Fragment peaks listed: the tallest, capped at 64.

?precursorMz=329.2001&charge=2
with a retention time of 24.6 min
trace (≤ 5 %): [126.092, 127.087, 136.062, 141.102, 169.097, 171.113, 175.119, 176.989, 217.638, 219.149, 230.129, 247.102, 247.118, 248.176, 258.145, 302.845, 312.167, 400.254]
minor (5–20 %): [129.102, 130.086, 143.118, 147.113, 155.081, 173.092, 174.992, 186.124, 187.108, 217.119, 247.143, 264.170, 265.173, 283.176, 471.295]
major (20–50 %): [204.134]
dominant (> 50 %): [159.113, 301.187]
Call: SVAVPGK
Posterior probability: 0.98
Theoretical neutral mass: 656.3857 Da; Mass error: -0.1 ppm; Bond coverage: 5 of 6; Neutral mass: 656.386 Da; Specificity: one end was not made by the enzyme; Order not shown by the fragments: S1-V2
Fragment ions: 127.087 internal PG-CO, 129.102 y1-H2O, 130.086 y1-NH3, 143.118 internal VA-CO, 147.113 y1, 155.081 internal PG, 159.113 a2, 169.097 b2-H2O, 171.113 internal VA, 186.124 y2-H2O, 187.108 b2, 204.134 y2, 258.145 b3, 283.176 y3-H2O, 301.187 y3, 400.254 y4, 471.295 y5

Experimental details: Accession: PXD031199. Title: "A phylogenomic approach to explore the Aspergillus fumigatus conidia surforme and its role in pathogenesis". Recorded for this sample: material: conidial surface peptides (trypsin shaving); medium: potato dextrose agar. Protease used: trypsin. The instrument was Q Exactive HF.